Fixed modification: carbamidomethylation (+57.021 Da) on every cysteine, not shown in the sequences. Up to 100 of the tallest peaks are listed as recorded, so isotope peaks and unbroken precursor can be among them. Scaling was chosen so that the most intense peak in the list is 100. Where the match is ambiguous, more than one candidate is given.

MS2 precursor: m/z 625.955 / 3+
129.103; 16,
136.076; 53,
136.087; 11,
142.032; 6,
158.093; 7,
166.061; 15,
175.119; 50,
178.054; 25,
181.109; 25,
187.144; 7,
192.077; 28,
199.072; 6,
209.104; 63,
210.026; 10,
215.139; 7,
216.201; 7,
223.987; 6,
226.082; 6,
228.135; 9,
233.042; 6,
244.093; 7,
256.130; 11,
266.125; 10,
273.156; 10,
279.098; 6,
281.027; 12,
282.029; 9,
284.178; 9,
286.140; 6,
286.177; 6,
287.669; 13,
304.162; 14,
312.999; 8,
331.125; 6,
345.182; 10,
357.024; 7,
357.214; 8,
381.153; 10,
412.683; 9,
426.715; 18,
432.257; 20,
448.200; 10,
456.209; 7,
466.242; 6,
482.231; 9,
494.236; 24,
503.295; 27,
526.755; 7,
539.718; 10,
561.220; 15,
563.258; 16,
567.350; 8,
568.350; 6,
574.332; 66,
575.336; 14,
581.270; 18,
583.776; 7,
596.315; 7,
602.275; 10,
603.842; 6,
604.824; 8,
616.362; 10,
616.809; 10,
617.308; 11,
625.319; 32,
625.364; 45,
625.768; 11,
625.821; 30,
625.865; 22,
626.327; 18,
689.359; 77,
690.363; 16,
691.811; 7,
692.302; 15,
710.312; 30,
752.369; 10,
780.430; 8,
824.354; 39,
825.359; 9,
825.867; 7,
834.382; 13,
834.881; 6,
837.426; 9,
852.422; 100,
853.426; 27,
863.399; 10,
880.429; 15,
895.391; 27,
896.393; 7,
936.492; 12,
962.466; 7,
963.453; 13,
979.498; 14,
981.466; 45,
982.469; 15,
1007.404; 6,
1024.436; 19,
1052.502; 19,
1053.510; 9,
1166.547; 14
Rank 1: AHGDLSENAEYDAAKER
Certainty: 99%
Runners-up: none
PTMs: none
Molecular formula: C77H118N24O31
Calculated monoisotopic mass: 1874.8395 Da
Bonds covered: 16 of 16
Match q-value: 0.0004
Organism: Candidatus Nitrospira
Order taken from the database: none
Peak identities: 136.076 is Imm-Y; 158.093 is y1-NH3; 175.119 is y1; 181.109 is a2; 209.104 is b2; 226.082 is internal EN-H2O; 244.093 is internal EN; 266.125 is b3; 279.098 is internal YD; 286.140 is internal GDL; 287.669 is y5++; 304.162 is y2; 331.125 is internal SEN; 345.182 is y6++; 381.153 is b4; 412.683 is b8++; 426.715 is y7++; 432.257 is y3; 448.200 is b9++; 466.242 is a5; 482.231 is y8-H2O++; 494.236 is b5; 503.295 is y4; 526.755 is y9++; 563.258 is b6-H2O; 574.332 is y5; 575.336 is y5 13C; 581.270 is b6; 583.776 is y10++; 602.275 is y16+++; 689.359 is y6; 690.363 is y6 13C; 691.811 is y12++; 692.302 is b7-H2O; 710.312 is b7; 824.354 is b8; 825.359 is b8 13C; 834.382 is y15++; 834.881 is y15++ 13C; 852.422 is y7; 853.426 is y7 13C; 895.391 is b9; 896.393 is b9 13C; 963.453 is y8-H2O; 981.466 is y8; 982.469 is y8 13C; 1007.404 is b10-NH3; 1024.436 is b10; 1052.502 is y9; 1053.510 is y9 13C; 1166.547 is y10

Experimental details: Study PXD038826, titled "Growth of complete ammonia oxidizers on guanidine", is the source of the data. Source species: Candidatus Nitrospira inopinata. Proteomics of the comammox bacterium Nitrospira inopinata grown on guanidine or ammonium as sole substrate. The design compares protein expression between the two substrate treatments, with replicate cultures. Peptides were produced with trypsin as the protease. For these measurements the instrument was Q Exactive HF and fragmentation was done by HCD.